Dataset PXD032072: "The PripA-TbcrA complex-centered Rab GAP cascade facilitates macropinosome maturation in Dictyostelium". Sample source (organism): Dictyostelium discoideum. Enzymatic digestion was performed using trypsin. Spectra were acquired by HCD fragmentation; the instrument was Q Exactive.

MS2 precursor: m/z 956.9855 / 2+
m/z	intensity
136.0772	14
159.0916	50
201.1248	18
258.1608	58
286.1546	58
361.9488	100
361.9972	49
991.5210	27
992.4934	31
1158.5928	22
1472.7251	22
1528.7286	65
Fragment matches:
1158.59,y(10)
1528.73,y(14)
286.15,b(2)
258.16,a(2)
136.08,imm Y
159.09,imm W
Sequence: WVVGPDTTTSDLYFGVR, 0.60